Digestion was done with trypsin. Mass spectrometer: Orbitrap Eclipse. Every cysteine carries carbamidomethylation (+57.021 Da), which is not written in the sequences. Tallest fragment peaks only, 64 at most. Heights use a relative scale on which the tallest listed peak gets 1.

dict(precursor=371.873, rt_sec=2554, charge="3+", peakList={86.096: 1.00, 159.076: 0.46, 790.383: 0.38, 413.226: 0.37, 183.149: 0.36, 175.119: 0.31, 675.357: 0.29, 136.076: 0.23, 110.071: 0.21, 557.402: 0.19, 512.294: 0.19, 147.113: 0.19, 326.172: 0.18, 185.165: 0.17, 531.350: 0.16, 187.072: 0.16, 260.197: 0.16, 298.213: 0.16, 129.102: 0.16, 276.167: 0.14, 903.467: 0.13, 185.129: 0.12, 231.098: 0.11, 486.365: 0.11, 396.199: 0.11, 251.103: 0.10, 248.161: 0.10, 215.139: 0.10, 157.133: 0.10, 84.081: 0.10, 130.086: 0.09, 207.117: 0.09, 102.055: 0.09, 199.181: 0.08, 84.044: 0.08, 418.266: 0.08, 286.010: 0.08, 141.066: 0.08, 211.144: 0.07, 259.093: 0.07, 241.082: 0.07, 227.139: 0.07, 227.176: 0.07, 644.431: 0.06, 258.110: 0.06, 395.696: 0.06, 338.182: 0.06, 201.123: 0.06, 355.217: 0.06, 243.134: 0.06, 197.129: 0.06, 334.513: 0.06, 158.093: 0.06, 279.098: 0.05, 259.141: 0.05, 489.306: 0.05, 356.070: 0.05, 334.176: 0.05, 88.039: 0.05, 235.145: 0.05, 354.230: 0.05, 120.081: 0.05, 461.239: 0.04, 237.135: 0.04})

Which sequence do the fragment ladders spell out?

Precursor: m/z 371.873; charge: 3+; neutral mass: 1112.597 Da.

y series, read from the C-terminus, beginning at water plus a proton (19.018):
y1 175.119: +156.101 = R
y2 276.167: +101.048 = T
y3 413.226: +137.059 = H
y4 512.294: +99.068 = V
y5 675.357: +163.063 = Y
y6 790.383: +115.026 = D
y7 903.467: +113.084 = L/I
MH+ - last y ion: 210.14 = a gap consistent with L/I + P

Partial sequence: <210.14>LDYVHTR. Each L may be isoleucine.

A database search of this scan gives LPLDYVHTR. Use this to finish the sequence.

The gap of 210.14 is LP, calculated 210.137.
Calculated mass 1112.598 Da; observed 1112.597 Da.

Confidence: 0.99
Fragment ions: 175.119 y1, 276.167 y2, 413.226 y3, 207.117 y3++, 512.294 y4, 675.357 y5, 338.182 y5++, 790.383 y6, 395.696 y6++, 903.467 y7, 334.176 y8+++, 211.144 b2, 158.093 y1-NH3, 259.141 y2-NH3, 396.199 y3-NH3, 183.149 a2, 237.135 int(VH), 251.103 int(DY-CO), 279.098 int(DY), 326.172 int(PLD), 86.096 imm L/I, 88.039 imm D, 110.071 imm H, 136.076 imm Y, 334.513 y8+++ 13C